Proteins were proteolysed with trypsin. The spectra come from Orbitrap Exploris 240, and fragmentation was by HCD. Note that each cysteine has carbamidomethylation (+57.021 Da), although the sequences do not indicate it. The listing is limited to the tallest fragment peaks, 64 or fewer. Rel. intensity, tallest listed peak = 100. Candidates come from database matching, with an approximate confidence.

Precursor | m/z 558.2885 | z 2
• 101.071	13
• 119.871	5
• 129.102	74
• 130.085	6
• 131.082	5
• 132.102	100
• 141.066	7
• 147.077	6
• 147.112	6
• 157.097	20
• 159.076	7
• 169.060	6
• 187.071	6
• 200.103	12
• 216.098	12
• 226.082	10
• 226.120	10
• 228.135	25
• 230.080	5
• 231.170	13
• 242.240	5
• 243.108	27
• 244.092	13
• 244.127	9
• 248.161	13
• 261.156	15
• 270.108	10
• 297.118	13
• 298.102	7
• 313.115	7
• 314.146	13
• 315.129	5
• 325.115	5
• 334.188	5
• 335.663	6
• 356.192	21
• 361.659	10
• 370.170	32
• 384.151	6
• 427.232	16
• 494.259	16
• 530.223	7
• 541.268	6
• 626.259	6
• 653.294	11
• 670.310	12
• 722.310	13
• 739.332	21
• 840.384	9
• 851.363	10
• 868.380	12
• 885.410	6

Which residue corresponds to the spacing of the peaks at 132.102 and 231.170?
The match is valine (V): gap 99.068, residue mass 99.068.

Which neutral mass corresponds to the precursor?
That works out to 1114.562 Da: (m/z − 1.00728) × 2.

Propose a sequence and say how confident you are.
INQANESAGVL
Reliability: 99%
Could also be: -

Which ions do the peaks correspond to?
101.071 immonium Q, 132.102 y1, 216.098 internal-SAG, 228.135 b2, 231.170 y2, 297.118 internal-ANE-H2O, 314.146 internal-NQA, 315.129 internal-ANE, 356.192 b3, 427.232 b4, 541.268 b5, 653.294 b6-NH3, 670.310 b6, 739.332 b7-H2O, 868.380 b9-NH3, 885.410 b9